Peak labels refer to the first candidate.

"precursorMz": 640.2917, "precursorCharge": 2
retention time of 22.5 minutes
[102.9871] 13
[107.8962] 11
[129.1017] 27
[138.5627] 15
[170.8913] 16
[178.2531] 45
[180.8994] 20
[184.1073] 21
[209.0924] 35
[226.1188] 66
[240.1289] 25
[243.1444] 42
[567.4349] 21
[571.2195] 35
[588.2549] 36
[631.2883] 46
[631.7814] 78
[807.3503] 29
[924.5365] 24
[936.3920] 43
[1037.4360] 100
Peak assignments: 807.3503: y7; 936.3920: y8 +E; 1037.4360: y9 +T; 243.1444: b2 +NK; 129.1017: y1-H2O; 226.1188: b2-NH3; 631.2883: prec-H2O++; 631.7814: prec-NH3++
Leading candidate: NKTENNSESEK 90%
Modifications: none | Elemental formula: C49H82N16O24 | Monoisotopic mass: 1278.5688 Da | Share of listed intensity explained: 58% | Neutral mass: 1278.569 Da

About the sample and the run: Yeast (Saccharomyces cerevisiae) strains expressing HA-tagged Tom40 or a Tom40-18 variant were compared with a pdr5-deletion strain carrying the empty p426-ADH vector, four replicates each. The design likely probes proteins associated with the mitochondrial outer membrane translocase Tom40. Enzyme used for proteolysis: trypsin. Fragmentation technique: HCD.